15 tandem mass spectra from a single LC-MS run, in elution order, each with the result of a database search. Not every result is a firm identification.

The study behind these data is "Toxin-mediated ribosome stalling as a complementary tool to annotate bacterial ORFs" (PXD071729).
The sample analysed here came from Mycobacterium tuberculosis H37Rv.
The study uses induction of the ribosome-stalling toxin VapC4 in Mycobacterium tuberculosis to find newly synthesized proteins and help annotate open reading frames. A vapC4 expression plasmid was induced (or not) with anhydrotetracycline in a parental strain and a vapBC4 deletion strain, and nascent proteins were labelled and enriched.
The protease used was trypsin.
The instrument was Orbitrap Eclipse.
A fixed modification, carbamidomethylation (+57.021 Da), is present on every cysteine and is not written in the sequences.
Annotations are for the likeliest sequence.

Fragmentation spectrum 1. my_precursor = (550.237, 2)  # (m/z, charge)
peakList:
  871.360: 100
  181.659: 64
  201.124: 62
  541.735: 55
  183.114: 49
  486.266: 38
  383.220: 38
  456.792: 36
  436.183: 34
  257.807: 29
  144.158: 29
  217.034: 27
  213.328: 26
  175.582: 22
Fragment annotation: [(201.124, "a2"), (383.220, "y3"), (436.183, "y7²⁺"), (871.360, "y7")]
Likeliest peptide: EVDEDEHAR
Est. probability: 90%
PTMs: none
Formula: C43H66N14O20
Source protein: UPF0434 protein Rv1684 (Rv1684, O33186)

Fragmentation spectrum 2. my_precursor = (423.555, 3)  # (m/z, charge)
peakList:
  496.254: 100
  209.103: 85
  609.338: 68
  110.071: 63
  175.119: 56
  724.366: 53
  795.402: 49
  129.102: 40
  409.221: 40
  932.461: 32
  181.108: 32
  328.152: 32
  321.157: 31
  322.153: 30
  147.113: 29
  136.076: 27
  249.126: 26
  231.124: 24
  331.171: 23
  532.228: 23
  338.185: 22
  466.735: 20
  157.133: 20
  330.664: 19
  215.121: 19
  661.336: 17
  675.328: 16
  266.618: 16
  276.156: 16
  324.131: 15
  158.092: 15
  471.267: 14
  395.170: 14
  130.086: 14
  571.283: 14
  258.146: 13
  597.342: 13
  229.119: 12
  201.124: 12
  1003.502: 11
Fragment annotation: [(110.071, "imm. H"), (136.076, "imm. Y"), (158.092, "y1-NH3"), (175.119, "y1"), (181.108, "HA-CO internal"), (201.124, "LS internal"), (209.103, "HA internal"), (229.119, "b4-NH3²⁺"), (321.157, "y2-NH3"), (322.153, "b6-NH3²⁺"), (324.131, "HAD internal"), (330.664, "b6²⁺"), (338.185, "y2"), (395.170, "AHAD internal"), (409.221, "y3"), (466.735, "y8²⁺"), (496.254, "y4"), (609.338, "y5"), (724.366, "y6"), (795.402, "y7"), (932.461, "y8"), (1003.502, "y9")]
Likeliest peptide: KHAHADLSAYR
Est. probability: 99%
PTMs: none
Formula: C55H85N19O16
Source protein: Alanine--tRNA ligase (alaS, P9WFW7)

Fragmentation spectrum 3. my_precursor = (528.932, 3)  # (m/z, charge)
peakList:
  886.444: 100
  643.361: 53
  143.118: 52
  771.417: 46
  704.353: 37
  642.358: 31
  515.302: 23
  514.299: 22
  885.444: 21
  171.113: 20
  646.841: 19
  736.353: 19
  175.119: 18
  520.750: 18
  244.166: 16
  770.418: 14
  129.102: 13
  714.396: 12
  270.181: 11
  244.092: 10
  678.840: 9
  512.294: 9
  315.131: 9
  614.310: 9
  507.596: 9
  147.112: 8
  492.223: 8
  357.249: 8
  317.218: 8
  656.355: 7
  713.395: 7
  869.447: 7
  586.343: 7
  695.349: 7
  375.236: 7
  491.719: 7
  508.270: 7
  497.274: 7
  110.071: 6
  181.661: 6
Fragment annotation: [(110.071, "imm. H"), (175.119, "y1"), (375.236, "y3"), (507.596, "precursor-CH4SO³⁺"), (512.294, "y4"), (646.841, "y11-CH4SO²⁺"), (678.840, "y11²⁺"), (704.353, "y12-CH4SO²⁺"), (736.353, "y12²⁺")]
Likeliest peptide: IDSDREPM(ox)IHTVR
Est. probability: 90%
PTMs: oxidation on M8
Formula: C65H109N21O23S
Source protein: Transcriptional regulatory protein TrcR (trcR, L7N689)
Likely co-fragmented peptide: AVDGAGAPIER (2+), giving b2 171.113, y4 514.299, y6 642.358, y7 713.395, y8 770.418, y9 885.444

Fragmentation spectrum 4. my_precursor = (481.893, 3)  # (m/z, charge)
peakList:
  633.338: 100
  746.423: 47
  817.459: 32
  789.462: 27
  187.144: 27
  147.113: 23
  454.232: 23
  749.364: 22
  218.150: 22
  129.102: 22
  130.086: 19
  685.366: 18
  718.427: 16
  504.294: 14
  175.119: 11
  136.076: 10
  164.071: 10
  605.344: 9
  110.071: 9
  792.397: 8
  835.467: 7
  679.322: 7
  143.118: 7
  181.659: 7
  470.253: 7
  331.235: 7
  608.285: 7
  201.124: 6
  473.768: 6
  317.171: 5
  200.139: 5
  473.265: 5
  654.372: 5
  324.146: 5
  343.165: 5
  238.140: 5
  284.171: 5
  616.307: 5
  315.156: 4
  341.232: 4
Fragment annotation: [(110.071, "imm. H"), (129.102, "y1-H2O"), (130.086, "y1-NH3"), (136.076, "imm. Y"), (147.113, "y1"), (284.171, "y2"), (470.253, "y3"), (654.372, "y5")]
Likeliest peptide: YDHTDSAALWHK
Est. probability: 90%
PTMs: none
Formula: C65H90N18O20
Source protein: Dephospho-CoA kinase (coaE, P9WPA3)
Likely co-fragmented peptide: RLAYEIAK (2+), giving y2 218.150, y3 331.235, b3 341.232, b4 504.294, b5 633.338, b6 746.423, b7 817.459

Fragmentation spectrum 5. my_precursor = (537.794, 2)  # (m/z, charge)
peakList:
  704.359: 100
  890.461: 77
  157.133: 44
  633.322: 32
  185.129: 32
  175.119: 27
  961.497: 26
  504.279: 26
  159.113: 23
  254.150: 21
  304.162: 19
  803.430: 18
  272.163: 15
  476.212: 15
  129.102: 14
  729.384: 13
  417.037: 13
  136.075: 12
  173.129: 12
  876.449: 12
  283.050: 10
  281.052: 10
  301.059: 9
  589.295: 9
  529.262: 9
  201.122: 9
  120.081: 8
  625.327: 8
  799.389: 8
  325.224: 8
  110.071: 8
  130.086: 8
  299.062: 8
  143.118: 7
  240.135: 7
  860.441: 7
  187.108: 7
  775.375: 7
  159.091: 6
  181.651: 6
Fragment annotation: [(157.133, "a2"), (159.113, "SV-CO internal"), (173.129, "SL-CO internal"), (175.119, "y1"), (185.129, "b2"), (187.108, "SV internal"), (201.122, "SL internal"), (254.150, "b3-H2O"), (272.163, "b3"), (304.162, "y2"), (504.279, "y4"), (633.322, "y5"), (704.359, "y6"), (803.430, "y7"), (890.461, "y8"), (961.497, "y9")]
Likeliest peptide: LASVAESLER
Est. probability: 99%
PTMs: none
Formula: C45H79N13O17
Source protein: Probable 5-oxoprolinase OplA (5-oxo-L-prolinase) (Pyroglutamase) (5-OPASE) (oplA, P95223)

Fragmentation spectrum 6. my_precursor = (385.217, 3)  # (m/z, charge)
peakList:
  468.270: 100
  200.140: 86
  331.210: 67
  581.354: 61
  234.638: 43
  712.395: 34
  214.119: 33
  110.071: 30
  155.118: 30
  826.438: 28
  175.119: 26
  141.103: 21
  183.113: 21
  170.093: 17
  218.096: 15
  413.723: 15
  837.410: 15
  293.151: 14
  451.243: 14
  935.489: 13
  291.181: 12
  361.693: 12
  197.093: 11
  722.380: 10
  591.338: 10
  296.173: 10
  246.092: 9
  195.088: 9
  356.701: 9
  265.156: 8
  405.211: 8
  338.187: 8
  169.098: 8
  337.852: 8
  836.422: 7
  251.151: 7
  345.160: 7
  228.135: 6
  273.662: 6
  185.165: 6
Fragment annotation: [(110.071, "imm. H"), (175.119, "y1"), (195.088, "HG internal"), (200.140, "a2"), (214.119, "VN internal"), (218.096, "NM-CO internal"), (228.135, "b2"), (234.638, "y4²⁺"), (246.092, "NM internal"), (251.151, "LH internal"), (291.181, "y5²⁺"), (331.210, "y3"), (345.160, "VNM internal"), (356.701, "y6²⁺"), (405.211, "y7-NH3²⁺"), (413.723, "y7²⁺"), (451.243, "y4-NH3"), (468.270, "y4"), (581.354, "y5"), (712.395, "y6"), (826.438, "y7")]
Likeliest peptide: NIVNMLHGVR at M+1
Est. probability: 90%
PTMs: none
Formula: C49H85N17O13S

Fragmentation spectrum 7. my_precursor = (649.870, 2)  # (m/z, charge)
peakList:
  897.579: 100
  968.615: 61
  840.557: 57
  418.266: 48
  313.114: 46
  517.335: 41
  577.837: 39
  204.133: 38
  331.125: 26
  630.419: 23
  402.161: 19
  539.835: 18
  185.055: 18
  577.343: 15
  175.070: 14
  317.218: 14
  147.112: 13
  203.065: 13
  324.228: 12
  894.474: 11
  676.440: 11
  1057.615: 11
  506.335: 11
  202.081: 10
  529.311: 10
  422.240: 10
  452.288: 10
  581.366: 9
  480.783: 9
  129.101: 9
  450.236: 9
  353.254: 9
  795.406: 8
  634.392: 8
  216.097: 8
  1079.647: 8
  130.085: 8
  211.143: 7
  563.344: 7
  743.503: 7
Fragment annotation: [(129.101, "y1-H2O"), (130.085, "y1-NH3"), (147.112, "y1"), (175.070, "a2"), (185.055, "b2-H2O"), (203.065, "b2"), (204.133, "y2"), (211.143, "PL internal"), (216.097, "SQ internal"), (313.114, "b3-H2O"), (317.218, "y3"), (324.228, "PLI internal"), (331.125, "b3"), (402.161, "b4"), (418.266, "y4"), (517.335, "y5"), (539.835, "y11-H2O²⁺"), (630.419, "y6"), (743.503, "y7"), (840.557, "y8"), (897.579, "y9"), (968.615, "y10"), (1079.647, "y11-NH3")]
Likeliest peptide: DSQAGPLIVTIGK
Est. probability: 99%
PTMs: none
Formula: C57H99N15O19
Source protein: Probable uroporphyrin-III C-methyltransferase HemD (Uroporphyrinogen III methylase) (Urogen III methylase) (SUMT) (Urogen III methylase) (UROM) (hemD, Q6MX34)

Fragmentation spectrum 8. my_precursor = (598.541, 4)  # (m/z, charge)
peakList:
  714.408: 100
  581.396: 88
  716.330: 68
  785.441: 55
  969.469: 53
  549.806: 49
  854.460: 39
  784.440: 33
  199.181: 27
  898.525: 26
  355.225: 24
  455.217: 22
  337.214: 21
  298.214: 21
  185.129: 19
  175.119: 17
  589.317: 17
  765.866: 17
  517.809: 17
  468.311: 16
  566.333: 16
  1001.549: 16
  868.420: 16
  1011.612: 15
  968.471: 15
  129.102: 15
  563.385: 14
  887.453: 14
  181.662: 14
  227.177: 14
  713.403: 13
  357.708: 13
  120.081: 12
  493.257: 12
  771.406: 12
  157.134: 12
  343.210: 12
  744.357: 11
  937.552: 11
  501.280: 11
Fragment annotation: [(120.081, "imm. F"), (129.102, "y1-H2O"), (357.708, "y6²⁺"), (714.408, "y6"), (716.330, "b13²⁺"), (765.866, "b14²⁺")]
Likeliest peptide: SKAEIDTTDHFADVM(ox)PEDLIK
Est. probability: 60%
Alternative assignments: another sequence or form (40%)

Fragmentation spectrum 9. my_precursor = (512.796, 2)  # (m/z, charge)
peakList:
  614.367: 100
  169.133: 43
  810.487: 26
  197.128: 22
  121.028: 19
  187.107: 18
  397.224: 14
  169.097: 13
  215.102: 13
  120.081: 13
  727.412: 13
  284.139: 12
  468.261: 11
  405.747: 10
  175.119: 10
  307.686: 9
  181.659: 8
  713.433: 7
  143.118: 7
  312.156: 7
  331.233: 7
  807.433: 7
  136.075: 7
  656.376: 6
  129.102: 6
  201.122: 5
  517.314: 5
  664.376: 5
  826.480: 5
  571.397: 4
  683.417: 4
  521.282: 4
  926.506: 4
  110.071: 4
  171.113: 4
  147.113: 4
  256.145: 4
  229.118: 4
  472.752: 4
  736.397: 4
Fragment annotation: [(129.102, "y1-H2O"), (147.113, "y1"), (169.133, "PV-CO internal"), (187.107, "a2"), (197.128, "PV internal"), (201.122, "y2-NH3"), (215.102, "b2"), (256.145, "PW-CO internal"), (284.139, "PW internal"), (307.686, "y5²⁺"), (312.156, "b3"), (331.233, "y3"), (397.224, "PWL internal"), (405.747, "y7²⁺"), (468.261, "PWLA internal"), (517.314, "y4"), (614.367, "y5"), (713.433, "y6"), (807.433, "b7"), (810.487, "y7")]
Likeliest peptide: VDPVPWLAK
Est. probability: 99%
PTMs: none
Formula: C50H77N11O12
Source protein: M23ase beta-sheet core domain-containing protein (Rv0950c, P71560)

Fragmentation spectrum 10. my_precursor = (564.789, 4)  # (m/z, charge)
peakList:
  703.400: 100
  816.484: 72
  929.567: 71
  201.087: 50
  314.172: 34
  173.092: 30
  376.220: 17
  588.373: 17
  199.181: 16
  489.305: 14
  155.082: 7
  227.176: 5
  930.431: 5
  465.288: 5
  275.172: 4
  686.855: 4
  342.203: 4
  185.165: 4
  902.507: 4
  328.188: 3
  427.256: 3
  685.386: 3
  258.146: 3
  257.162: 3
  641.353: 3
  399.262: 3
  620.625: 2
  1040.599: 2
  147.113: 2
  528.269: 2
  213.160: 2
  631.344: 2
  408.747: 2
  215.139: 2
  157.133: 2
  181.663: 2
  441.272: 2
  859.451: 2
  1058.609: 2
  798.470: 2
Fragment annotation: [(185.165, "a2"), (213.160, "b2"), (620.625, "y17³⁺"), (686.855, "y12²⁺"), (930.431, "y17²⁺")]
Likeliest peptide: IVALGAEDDPAKFNMAHMGLR
Est. probability: 60%
Alternative assignments: another sequence or form (40%)
Likely co-fragmented peptide: AELIDVLTQK (2+), giving y1 147.113, b2 201.087, y2 275.172, b3 314.172, y3 376.220, b4 427.256, y4 489.305, y5 588.373, b6 641.353, y6 703.400, y7 816.484, y8 929.567, y9 1058.609

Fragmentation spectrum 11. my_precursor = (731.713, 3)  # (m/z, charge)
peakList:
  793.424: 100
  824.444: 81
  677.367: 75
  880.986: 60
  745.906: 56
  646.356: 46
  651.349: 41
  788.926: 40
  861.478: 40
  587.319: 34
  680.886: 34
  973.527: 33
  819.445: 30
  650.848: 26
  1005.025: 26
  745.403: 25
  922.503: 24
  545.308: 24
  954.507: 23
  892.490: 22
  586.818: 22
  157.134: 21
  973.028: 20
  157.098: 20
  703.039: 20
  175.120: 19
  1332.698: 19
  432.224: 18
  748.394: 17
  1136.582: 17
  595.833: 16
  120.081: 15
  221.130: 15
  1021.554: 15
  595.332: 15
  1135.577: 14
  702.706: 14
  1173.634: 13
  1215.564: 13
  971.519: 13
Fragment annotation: [(157.098, "a2"), (175.120, "y1"), (677.367, "y5"), (680.886, "y11²⁺"), (702.706, "y18³⁺"), (703.039, "y18³⁺ isotope"), (788.926, "y13²⁺"), (824.444, "y14²⁺"), (880.986, "y15²⁺"), (922.503, "y16-CH4SO²⁺"), (954.507, "y16²⁺"), (973.028, "y17-CH4SO²⁺"), (973.527, "y17-CH4SO²⁺ isotope"), (1005.025, "y17²⁺")]
Likeliest peptide: SPTM(ox)LATDLSLRVDPIYER
Est. probability: 90%
PTMs: oxidation on M4
Formula: C95H157N25O32S
Source protein: Catalase-peroxidase (katG, P9WIE5)

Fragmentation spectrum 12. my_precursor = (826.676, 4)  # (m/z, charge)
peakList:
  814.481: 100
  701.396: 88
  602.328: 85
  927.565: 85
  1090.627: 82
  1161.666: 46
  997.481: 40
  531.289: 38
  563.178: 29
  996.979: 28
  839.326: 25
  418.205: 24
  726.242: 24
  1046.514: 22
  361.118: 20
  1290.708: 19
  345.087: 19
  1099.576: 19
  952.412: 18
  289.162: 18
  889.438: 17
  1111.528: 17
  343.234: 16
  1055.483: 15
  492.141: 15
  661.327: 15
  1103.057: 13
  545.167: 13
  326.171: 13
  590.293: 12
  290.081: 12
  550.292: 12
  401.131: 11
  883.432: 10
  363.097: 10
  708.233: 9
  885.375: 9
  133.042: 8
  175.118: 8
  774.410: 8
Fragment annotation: [(133.042, "imm. C(cam)"), (175.118, "y1"), (550.292, "y10²⁺"), (590.293, "y5"), (661.327, "y6"), (774.410, "y7"), (889.438, "y8"), (996.979, "b17²⁺"), (997.481, "b17²⁺ isotope"), (1046.514, "b18²⁺"), (1099.576, "y10"), (1103.057, "b19²⁺")]
Likeliest peptide: LDELADQLRQEHCVGVEVLPLDLADTQAR
Est. probability: 90%
PTMs: only the fixed ones
Formula: C140H231N41O49S
Source protein: Possible ketoacyl reductase (Rv1544, Q10782)
Likely co-fragmented peptide: DSCEAYLLVALENR (2+), giving y2 289.162, b3 363.097, y3 418.205, b4 492.141, y4 531.289, b5 563.178, y5 602.328, y6 701.396, b6 726.242, y7 814.481, b7 839.326, y8 927.565, b8 952.412, y9 1090.627, y10 1161.666, y11 1290.708

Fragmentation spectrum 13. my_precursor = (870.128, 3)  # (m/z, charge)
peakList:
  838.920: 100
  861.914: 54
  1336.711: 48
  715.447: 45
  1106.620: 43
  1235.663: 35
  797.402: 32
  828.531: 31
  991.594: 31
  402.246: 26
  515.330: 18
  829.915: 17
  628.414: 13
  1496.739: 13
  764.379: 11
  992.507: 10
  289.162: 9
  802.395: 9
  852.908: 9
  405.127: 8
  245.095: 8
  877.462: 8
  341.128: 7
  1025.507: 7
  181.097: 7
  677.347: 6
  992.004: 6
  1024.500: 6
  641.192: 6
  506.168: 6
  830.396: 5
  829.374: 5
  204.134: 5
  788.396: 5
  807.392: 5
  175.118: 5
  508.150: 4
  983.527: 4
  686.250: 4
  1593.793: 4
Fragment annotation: [(992.004, "y19²⁺"), (992.507, "y19²⁺ isotope")]
Likeliest peptide: VIGGLWPAELSSNTAETATLAEHLK
Est. probability: 60%
Alternative assignments: SRPVLADPMTMVSVRAEEVHRAR at M+1 (5%); another sequence or form (35%)
Another sequence also explains some of the peaks.
Likely co-fragmented peptide: M(ox)PCTEDYLSLILNR (2+), giving y1 175.118, b2 245.095, y2 289.162, y3 402.246, b3 405.127, y4 515.330, y5 628.414, y6 715.447, y7 828.531, y8 991.594, y9 1106.620, y10 1235.663, y11 1336.711, y12 1496.739, y13 1593.793

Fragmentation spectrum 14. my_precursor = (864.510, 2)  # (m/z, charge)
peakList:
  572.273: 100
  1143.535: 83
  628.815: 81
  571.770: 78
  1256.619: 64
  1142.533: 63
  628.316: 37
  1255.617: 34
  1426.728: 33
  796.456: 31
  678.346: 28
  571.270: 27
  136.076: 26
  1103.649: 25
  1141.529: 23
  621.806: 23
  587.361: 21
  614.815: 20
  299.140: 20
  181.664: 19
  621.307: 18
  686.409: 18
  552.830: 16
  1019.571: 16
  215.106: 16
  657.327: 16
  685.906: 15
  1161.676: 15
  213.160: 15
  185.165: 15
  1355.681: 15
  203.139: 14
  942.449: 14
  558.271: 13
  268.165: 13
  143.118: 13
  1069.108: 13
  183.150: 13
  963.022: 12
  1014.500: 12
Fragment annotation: [(685.906, "y14²⁺"), (686.409, "y14²⁺ isotope"), (796.456, "y8"), (1103.649, "y11")]
Likeliest peptide: MLLPLGPPLPPDAVVAK
Est. probability: 60%
Alternative assignments: another sequence or form (40%)

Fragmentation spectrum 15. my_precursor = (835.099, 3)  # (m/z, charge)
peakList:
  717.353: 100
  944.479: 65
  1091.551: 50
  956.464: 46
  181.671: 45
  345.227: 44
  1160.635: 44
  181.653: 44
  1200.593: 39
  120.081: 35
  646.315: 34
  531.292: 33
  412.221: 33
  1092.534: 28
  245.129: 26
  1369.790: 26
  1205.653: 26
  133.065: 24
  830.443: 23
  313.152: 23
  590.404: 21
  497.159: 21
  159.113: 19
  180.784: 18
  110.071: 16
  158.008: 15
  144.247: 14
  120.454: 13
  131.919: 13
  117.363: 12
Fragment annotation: [(120.081, "imm. F"), (159.113, "a2"), (245.129, "PF internal"), (345.227, "y3"), (531.292, "y5"), (646.315, "y6"), (717.353, "y7"), (830.443, "y8"), (944.479, "y9"), (956.464, "b11"), (1091.551, "y10"), (1200.593, "b13")]
Likeliest peptide: SVGAEVVDGAAPFVLFNIADADGLR
Est. probability: 90%
PTMs: none
Formula: C112H175N29O36
Source protein: Histidinol-phosphate aminotransferase Rv2231c (Rv2231c, P9WQ89)